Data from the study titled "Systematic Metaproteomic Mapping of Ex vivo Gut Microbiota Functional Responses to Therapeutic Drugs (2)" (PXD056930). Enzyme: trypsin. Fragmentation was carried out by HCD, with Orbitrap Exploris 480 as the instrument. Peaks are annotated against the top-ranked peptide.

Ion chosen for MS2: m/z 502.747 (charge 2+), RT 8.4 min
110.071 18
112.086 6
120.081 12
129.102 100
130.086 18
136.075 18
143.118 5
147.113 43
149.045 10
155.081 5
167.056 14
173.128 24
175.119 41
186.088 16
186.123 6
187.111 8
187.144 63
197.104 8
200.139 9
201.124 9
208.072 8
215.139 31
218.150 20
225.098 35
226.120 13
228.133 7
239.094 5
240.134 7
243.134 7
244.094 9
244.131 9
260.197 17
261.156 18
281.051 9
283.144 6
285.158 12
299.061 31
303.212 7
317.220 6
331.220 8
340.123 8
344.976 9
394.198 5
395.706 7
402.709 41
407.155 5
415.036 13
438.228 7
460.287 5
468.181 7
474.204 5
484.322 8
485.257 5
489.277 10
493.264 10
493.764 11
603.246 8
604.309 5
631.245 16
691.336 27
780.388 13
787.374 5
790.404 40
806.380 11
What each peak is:
m/z 147.113: y1 +K
m/z 261.156: y2 +N
m/z 780.388: y7
m/z 225.098: b2 +SH
m/z 340.123: b3 +D
m/z 468.181: b5 +AG
m/z 631.245: b6 +Y
m/z 129.102: y1-H2O
m/z 130.086: y1-NH3
m/z 244.131: y2-NH3
m/z 197.104: a2
m/z 244.094: internal DAG
m/z 407.155: internal DAGY
m/z 110.071: Imm-H
m/z 136.075: Imm-Y
Leading candidate: SHDAGYINK
Est. probability: 90%
Lower-ranked matches: none close
Mods: none; Chemical formula: C43H65N13O15; Explained intensity: 33%; Backbone bonds with an ion: 6 of 8; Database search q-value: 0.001; Stretches of unproven order: S1-H2, A4-G5